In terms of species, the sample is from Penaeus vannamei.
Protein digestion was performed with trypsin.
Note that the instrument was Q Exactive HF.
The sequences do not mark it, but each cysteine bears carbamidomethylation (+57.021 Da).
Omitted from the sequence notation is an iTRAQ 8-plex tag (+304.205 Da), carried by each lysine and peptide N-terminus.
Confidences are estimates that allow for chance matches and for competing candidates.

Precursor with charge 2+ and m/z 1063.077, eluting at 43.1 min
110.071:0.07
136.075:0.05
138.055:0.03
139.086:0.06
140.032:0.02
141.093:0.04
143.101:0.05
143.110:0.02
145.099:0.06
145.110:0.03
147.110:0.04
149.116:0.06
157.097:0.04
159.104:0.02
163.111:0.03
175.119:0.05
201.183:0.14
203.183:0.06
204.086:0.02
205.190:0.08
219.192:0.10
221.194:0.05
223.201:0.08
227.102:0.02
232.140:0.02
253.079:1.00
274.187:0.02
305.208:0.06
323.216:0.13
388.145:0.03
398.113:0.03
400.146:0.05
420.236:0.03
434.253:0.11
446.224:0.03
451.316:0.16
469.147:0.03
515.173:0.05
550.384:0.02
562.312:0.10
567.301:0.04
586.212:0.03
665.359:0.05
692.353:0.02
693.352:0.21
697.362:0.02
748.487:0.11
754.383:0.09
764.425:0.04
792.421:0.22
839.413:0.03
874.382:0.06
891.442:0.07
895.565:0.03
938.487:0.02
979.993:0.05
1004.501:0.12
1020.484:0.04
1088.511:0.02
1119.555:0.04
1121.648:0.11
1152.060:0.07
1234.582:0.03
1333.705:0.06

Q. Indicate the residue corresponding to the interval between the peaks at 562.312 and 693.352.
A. Peak-to-peak difference 131.040; matches methionine (M), residue mass 131.040.

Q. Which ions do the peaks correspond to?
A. y1 = 451.316; y2 = 550.384; y4 = 748.487; y7 = 1121.648; b1 = 434.253; b2 = 562.312; b3 = 693.352; b4 = 792.421; b6 = 1004.501; a3 = 665.359; a4 = 764.425

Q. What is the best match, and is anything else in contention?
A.
  EQMVPDPEFPTVK	confident, 99%

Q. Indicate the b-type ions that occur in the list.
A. b1, b2, b3, b4 and b6.

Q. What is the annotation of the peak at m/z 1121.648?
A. It is y7 at m/z 1121.648: the last 7 residues (PEFPTVK), charge 1+.

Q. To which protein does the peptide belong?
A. Phosphoglucomutase-2 (C7M84_010926, A0A3R7QKZ5), residues 272 to 284.